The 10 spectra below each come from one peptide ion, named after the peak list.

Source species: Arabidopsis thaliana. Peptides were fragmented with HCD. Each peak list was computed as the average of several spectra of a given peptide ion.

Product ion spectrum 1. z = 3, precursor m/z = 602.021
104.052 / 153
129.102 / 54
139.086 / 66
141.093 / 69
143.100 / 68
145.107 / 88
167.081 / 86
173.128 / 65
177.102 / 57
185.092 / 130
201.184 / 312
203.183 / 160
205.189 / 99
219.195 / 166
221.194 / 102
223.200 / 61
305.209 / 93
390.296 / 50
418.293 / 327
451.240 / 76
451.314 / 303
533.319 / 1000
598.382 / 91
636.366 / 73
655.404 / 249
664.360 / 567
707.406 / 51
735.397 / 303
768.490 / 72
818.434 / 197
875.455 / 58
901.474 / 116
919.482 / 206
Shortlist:
- [iTRAQ8plex]-IDMATTVLGFK[iTRAQ8plex] 99%
Peak identities: imm M at 104.052, whole tag at 305.209, a1 at 390.296, b1 at 418.293, y1 at 451.314, b2 at 533.319, y2 at 598.382, y9++ at 636.366, y3 at 655.404, b3 at 664.360, a4 at 707.406, b4 at 735.397, y4 at 768.490, b5-H2O at 818.434, b6-H2O at 919.482

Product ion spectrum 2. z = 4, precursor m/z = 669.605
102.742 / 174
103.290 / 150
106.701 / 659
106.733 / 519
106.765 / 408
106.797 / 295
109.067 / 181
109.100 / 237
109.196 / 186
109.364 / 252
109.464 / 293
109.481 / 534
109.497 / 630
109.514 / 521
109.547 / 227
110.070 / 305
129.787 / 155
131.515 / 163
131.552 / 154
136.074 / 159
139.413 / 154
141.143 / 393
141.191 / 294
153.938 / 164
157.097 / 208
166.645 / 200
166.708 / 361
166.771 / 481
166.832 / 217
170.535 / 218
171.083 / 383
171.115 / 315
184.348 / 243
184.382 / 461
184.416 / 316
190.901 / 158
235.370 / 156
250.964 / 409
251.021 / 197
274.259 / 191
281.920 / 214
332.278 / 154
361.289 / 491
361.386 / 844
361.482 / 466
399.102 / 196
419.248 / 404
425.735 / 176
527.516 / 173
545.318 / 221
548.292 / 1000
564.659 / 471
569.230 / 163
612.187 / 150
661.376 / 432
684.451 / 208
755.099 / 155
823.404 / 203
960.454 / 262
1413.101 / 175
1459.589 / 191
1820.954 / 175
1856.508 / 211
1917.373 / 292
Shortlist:
- [iTRAQ8plex]-NELVTSPSLEEIVHYDLWAR 90%
Peak identities: imm H at 110.070, imm Y at 136.074, b1 at 419.248, y4 at 545.318, b2 at 548.292, b3 at 661.376, y6 at 823.404, y7 at 960.454

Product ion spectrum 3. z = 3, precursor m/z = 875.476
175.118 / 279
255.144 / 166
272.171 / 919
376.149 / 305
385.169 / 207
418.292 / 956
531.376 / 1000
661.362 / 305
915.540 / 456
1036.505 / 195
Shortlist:
- [iTRAQ8plex]-LIPTGEITSITGTPYDFLEPR 90%
Peak identities: y1 at 175.118, y2-NH3 at 255.144, y2 at 272.171, int PYD at 376.149, int PTGE at 385.169, b1 at 418.292, b2 at 531.376, y5 at 661.362, b6 at 915.540, y8 at 1036.505

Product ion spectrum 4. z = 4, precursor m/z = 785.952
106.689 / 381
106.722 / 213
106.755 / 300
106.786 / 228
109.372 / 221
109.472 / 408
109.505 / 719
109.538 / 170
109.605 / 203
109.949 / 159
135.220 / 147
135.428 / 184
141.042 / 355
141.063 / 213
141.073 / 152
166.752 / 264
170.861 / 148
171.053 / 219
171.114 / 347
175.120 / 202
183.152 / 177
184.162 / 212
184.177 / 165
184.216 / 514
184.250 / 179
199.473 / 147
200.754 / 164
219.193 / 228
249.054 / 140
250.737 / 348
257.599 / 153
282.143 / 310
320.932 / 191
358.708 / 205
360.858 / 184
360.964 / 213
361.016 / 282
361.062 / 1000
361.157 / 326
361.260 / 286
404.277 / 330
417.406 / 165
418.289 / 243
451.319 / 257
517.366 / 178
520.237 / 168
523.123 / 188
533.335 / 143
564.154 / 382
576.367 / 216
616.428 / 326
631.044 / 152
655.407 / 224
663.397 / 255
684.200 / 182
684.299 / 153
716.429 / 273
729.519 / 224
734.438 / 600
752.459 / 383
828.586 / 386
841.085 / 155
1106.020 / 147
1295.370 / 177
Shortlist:
- [iTRAQ8plex]-LSASAPPYTPTTIPIFGSIAVPGFK[iTRAQ8plex] 90%
Peak identities: b1 at 418.289, y1 at 451.319, b3 at 576.367, y3 at 655.407, b4 at 663.397, b5-H2O at 716.429, b5 at 734.438, y4 at 752.459

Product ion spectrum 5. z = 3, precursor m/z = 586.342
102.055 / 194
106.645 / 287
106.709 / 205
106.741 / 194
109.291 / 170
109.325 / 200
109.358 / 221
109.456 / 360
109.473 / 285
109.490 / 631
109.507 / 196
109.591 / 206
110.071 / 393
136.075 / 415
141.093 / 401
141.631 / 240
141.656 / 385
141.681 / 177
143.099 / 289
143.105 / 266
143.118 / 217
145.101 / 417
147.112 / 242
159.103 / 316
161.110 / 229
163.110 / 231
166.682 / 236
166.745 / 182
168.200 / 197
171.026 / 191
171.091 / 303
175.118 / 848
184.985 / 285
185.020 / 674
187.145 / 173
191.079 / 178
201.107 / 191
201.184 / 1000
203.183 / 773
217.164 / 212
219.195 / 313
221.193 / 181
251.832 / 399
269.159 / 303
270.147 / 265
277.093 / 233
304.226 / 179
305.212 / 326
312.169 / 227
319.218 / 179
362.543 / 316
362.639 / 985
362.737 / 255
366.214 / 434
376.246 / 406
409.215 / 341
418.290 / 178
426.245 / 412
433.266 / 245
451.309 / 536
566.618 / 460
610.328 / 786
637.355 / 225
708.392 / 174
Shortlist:
- [iTRAQ8plex]-AGFGALGIRPSPPGR 99%
Peak identities: y1 at 175.118, whole tag at 305.212, y3-NH3 at 312.169, b1 at 376.246, y4-NH3 at 409.215, y4 at 426.245, b2 at 433.266, y6 at 610.328, b4 at 637.355, b5 at 708.392

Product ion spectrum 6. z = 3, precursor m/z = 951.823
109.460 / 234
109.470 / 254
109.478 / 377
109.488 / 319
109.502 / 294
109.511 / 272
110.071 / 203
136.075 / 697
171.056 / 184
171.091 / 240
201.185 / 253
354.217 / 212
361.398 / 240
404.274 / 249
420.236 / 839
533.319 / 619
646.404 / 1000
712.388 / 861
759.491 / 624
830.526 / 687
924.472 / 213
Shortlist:
- [iTRAQ8plex]-DIILAYMQNGEYLTPDHGFPVR 90%
Peak identities: imm H at 110.071, imm Y at 136.075, y3-NH3 at 354.217, b1 at 420.236, b2 at 533.319, b3 at 646.404, y6 at 712.388, b4 at 759.491, b5 at 830.526, y8 at 924.472

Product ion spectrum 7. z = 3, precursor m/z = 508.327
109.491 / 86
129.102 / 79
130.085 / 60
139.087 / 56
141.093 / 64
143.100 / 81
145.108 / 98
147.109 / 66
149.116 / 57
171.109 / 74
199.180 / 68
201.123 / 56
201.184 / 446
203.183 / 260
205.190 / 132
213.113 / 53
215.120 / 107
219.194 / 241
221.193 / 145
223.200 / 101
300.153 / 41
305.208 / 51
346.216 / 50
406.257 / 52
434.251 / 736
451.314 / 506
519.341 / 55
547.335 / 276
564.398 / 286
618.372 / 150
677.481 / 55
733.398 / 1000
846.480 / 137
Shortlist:
- [iTRAQ8plex]-EIADILLK[iTRAQ8plex] 99%
Peak identities: int IAD at 300.153, whole tag at 305.208, a1 at 406.257, b1 at 434.251, y1 at 451.314, a2 at 519.341, b2 at 547.335, y2 at 564.398, b3 at 618.372, y3 at 677.481, b4 at 733.398, b5 at 846.480

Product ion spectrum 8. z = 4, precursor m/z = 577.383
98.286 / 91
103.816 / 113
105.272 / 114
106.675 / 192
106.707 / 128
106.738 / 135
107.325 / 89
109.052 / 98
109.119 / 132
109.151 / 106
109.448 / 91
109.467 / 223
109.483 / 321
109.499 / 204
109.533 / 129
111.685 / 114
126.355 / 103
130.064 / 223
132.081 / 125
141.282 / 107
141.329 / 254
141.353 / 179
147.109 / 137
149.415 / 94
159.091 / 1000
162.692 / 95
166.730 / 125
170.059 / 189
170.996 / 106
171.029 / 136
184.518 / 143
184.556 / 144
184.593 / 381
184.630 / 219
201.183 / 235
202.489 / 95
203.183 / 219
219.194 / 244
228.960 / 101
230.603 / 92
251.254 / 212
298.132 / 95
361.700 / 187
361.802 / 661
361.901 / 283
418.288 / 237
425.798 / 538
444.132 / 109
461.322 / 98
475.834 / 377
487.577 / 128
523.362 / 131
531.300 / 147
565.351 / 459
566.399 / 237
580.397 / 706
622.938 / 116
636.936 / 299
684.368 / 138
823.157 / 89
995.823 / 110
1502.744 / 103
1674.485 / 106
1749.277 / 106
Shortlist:
- [iTRAQ8plex]-IK[iTRAQ8plex]VPLILGIWGGK[iTRAQ8plex] 90%
Peak identities: imm W at 159.091, b1 at 418.288, b2++ at 425.798, y3 at 565.351, b5++ at 580.397, b6++ at 636.936

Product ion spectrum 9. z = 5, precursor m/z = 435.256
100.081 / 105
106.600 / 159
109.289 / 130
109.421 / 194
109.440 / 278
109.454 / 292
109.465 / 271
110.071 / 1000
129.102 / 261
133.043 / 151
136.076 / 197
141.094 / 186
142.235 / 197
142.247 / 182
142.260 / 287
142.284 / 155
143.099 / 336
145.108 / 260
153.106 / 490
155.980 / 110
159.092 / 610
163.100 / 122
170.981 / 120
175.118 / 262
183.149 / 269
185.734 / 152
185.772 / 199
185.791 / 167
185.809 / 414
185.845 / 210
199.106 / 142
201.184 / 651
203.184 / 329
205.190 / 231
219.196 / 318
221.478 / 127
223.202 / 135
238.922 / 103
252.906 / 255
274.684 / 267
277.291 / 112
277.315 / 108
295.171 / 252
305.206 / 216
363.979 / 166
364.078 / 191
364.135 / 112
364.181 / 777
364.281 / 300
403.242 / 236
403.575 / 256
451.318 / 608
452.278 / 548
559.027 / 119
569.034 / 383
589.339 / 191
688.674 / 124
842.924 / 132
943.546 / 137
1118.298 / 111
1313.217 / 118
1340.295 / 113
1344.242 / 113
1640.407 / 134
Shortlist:
- [iTRAQ8plex]-FHWK[iTRAQ8plex]PTC[Carbamidomethyl]GVK[iTRAQ8plex] 90%
Peak identities: imm H at 110.071, imm C(cam) at 133.043, imm W at 159.092, b2++ at 295.171, whole tag at 305.206, b4+++ at 403.242, b4+++ isotope at 403.575, y1 at 451.318, b1 at 452.278, b2 at 589.339

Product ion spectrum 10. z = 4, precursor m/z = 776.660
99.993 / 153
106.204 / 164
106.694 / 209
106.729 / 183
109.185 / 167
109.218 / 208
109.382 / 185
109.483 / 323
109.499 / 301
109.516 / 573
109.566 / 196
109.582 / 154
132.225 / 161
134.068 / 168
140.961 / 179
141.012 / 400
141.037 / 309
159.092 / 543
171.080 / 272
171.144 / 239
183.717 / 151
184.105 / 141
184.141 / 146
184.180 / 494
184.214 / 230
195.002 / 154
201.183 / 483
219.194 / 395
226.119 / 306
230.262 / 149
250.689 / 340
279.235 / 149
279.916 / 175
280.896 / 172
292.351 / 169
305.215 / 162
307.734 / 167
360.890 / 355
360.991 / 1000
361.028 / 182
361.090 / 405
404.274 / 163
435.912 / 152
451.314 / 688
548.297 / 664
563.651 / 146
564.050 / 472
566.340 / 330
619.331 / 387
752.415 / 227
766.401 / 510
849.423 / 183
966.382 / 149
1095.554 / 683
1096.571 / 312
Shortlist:
- [iTRAQ8plex]-QDAFTLDVLEVPQGSGSGFVWDK[iTRAQ8plex] 90%
Peak identities: imm W at 159.092, whole tag at 305.215, y1 at 451.314, b2 at 548.297, y2 at 566.340, b3 at 619.331, y3 at 752.415, b4 at 766.401, b7 at 1095.554, b7 isotope at 1096.571